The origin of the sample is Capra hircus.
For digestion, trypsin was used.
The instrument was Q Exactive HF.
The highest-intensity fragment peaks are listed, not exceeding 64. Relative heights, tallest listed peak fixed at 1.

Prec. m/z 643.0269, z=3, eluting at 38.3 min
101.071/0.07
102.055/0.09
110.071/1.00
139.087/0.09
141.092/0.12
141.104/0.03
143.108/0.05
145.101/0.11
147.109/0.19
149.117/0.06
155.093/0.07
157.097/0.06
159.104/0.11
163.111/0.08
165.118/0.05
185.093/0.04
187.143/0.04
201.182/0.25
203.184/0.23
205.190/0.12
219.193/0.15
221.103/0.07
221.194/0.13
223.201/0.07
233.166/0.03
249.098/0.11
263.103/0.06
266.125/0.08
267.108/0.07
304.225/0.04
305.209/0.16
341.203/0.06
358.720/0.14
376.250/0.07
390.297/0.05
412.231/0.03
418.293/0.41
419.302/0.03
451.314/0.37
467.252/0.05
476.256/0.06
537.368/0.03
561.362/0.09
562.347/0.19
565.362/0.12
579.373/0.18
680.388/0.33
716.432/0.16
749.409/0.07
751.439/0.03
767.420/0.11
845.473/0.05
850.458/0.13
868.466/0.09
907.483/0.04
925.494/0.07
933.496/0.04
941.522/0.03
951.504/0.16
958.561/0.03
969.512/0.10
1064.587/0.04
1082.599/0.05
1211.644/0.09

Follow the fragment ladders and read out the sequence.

The precursor, m/z 643.0269 with charge state 3+, has neutral mass 1926.059 Da.

y series, read from the C-terminus, starting from water plus a proton (19.018):
y1 451.314: +432.296 = K(+304.21)
y2 579.373: +128.059 = Q
y3 716.432: +137.059 = H
y4 845.473: +129.041 = E
y5 958.561: +113.088 = L/I
From the last y ion to the intact peptide (MH+): 968.51 = a gap of unknown composition

b series, N-terminal end first, starting from the mass of a proton (1.007):
b1 418.293: +417.286 = L/I with the terminal +304.21
b2 565.362: +147.069 = F
b3 680.388: +115.026 = D
b4 767.420: +87.032 = S
b5 868.466: +101.046 = T
b6 969.512: +101.046 = T
b7 1082.599: +113.087 = L/I
b8 1211.644: +129.045 = E
Gap from the last b ion to MH+ - H2O: 697.41 = a gap of unknown composition

The peptide assignment is (itraq8)-LFDSTTLEHQK(itraq8), for which the calculated mass is 1926.067 Da. The steps do not tell L from I, so the letters chosen there are not shown by the ladders.

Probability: 0.99
Peak assignments: 101.071 imm Q, 102.055 imm E, 110.071 imm H, 249.098 int(EH-H2O), 263.103 int(FD), 266.125 int(HQ), 267.108 int(EH), 305.209 intact tag, 358.720 y3++, 390.297 a1, 418.293 b1, 451.314 y1, 537.368 a2, 561.362 y2-H2O, 562.347 y2-NH3, 565.362 b2, 579.373 y2, 680.388 b3, 716.432 y3, 749.409 b4-H2O, 767.420 b4, 845.473 y4, 850.458 b5-H2O, 868.466 b5, 941.522 y5-NH3, 951.504 b6-H2O, 958.561 y5, 969.512 b6, 1064.587 b7-H2O, 1082.599 b7, 1211.644 b8